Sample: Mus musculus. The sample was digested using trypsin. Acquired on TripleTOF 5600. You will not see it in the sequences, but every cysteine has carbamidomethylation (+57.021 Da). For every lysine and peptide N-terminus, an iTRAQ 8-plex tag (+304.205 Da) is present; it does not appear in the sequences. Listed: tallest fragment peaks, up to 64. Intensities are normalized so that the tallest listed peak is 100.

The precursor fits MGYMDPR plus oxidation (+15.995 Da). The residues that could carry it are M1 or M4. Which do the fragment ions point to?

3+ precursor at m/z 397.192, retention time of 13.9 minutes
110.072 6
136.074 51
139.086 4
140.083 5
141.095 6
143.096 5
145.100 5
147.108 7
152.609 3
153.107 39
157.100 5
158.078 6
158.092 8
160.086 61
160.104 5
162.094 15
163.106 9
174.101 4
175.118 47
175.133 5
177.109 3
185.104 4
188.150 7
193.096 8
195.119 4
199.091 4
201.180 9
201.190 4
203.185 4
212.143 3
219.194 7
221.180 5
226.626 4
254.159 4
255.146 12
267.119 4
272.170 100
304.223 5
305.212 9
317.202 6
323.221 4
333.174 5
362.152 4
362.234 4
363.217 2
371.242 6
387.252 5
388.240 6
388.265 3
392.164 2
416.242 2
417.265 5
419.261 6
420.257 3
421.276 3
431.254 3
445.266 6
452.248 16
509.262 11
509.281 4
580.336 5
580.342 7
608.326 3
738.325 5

M1 carries the modification: M[Oxidation]GYMDPR. The signal assigned to b(1) at 452.248, b(2) at 509.262 and y(6) at 738.325 is compatible with M1 and not with M4.

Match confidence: very strong
Explained peaks: imm(Y) (136.074), y(1)-NH3 (158.092), y(1) (175.118), y(2)-H2O (254.159), y(2)-NH3 (255.146), y(2) (272.170), tag ion (305.212), b(2)-CH4SO (445.266), b(1) (452.248), b(2) (509.262), y(6) (738.325)